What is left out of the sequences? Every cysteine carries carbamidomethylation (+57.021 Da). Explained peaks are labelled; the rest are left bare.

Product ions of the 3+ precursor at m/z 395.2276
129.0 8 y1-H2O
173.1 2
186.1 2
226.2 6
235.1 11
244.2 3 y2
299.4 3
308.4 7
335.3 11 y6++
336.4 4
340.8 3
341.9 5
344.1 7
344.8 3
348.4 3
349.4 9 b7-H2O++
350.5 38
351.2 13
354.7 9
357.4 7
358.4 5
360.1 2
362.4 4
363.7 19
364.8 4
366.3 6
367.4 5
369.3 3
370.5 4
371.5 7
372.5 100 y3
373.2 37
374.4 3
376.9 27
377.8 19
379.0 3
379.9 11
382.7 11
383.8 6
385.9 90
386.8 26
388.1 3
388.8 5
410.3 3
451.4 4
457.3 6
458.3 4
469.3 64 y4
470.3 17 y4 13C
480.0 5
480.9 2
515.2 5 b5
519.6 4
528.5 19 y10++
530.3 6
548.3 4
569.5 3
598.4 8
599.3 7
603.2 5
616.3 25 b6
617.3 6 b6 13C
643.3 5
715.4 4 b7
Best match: KPSSDTVPKPK
Chance of being right: 99%
Close rivals: none close
Modifications: none
Monoisotopic mass: 1182.6608 Da
Precursor error: +0.1 ppm
Intensity explained: 36%
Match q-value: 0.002
Protein: DNA topoisomerase 2-beta (TOP2B, Q02880)
Residues: 1498-1508
Species: Homo sapiens
Measured neutral mass: 1182.661 Da
Residues whose order the peaks leave open: P2-D5, P10-K11

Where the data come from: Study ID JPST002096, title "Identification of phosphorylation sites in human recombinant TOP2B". Sampled organism(s): Homo sapiens. The sample: strain: HEK293 (protein source); material: recombinant deubiquitinated TOP2B protein, gel band; method: nano C18 LC-MS/MS, LTQ-Orbitrap Velos Pro, CID top-10. The sample was digested using trypsin. MS2 fragmentation method: CID. Fragment m/z values are accurate only to about 0.5.